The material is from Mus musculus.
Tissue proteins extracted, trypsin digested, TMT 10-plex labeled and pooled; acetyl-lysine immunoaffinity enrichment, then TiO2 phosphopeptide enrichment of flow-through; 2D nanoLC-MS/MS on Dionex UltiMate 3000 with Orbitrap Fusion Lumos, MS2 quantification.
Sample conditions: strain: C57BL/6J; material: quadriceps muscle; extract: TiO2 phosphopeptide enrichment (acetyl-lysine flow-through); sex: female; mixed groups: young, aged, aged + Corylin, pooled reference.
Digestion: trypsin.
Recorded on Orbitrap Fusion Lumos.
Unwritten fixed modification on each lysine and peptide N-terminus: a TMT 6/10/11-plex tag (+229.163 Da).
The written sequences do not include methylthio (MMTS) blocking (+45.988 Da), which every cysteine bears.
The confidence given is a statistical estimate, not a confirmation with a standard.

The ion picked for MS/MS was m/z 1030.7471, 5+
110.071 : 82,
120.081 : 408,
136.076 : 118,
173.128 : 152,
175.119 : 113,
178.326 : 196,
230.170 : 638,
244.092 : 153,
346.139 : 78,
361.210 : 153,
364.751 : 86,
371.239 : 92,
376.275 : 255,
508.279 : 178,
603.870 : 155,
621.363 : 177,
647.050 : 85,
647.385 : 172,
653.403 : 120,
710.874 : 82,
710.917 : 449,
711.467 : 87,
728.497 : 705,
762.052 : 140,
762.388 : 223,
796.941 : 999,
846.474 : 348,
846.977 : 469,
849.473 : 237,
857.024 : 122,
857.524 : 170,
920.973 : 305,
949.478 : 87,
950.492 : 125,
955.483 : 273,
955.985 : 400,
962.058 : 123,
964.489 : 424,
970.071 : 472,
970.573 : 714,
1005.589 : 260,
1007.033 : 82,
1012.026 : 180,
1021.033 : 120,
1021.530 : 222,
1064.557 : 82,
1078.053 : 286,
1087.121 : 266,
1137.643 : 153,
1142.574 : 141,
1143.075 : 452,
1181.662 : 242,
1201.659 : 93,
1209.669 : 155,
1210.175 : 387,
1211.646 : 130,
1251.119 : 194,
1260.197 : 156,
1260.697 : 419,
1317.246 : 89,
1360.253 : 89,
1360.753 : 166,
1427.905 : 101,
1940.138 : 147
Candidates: {"MFIIDKVDGDVCSLNEFSITGSTYAPEGEVLKNDKPVR": "99%"}
Molecular formula: C217[13C]16H374N50[15N]4O69S3; Calculated monoisotopic mass: 5148.6997 Da; Error: -0.1 ppm; Intensity explained: 81%; Bond coverage: 26 of 37; Protein match: Sarcoplasmic/endoplasmic reticulum calcium ATPase 1 (Atp2a1, Q8R429); Position in protein: 366-403; Observed mass: 5148.699 Da; Order not shown by the fragments: I4-D5, G9-D10, S18-I19, G21-S22, P26-E27, G28-V30, L31-D34, P36-V37
Ion assignments: 796.941 b10²⁺, 970.573 y13²⁺ 13C, 728.497 y4, 230.170 cleaved tag, 970.071 y13²⁺, 846.977 b11²⁺ 13C, 710.917 b8²⁺, 964.489 b13²⁺, 1260.697 y19²⁺ 13C, 120.081 F immonium, 955.985 b13-H2O²⁺ 13C, 1210.175 y18²⁺ 13C, 846.474 b11²⁺, 920.973 b12²⁺, 1078.053 b15²⁺, 955.483 b13-H2O²⁺, 1087.121 y15²⁺, 1005.589 y14²⁺, 849.473 b5, 1021.530 b14²⁺ 13C, 1251.119 b18-NH3²⁺, 1012.026 b14-H2O²⁺, 508.279 b2, 621.363 b3, 647.385 y13³⁺ 13C, 857.524 y11²⁺ 13C, 1360.753 y21²⁺ 13C, 1260.197 y19²⁺, 603.870 b6²⁺, 1209.669 y18²⁺, 244.092 int NE, 361.210 b1, 1137.643 y16²⁺, 1142.574 b16²⁺, 857.024 y11²⁺, 653.403 b7²⁺, 1021.033 b14²⁺, 136.076 Y immonium, 175.119 y1, 1427.905 y8, 371.239 y3, 1360.253 y21²⁺, 711.467 y4-NH3, 364.751 y4²⁺, 647.050 y13³⁺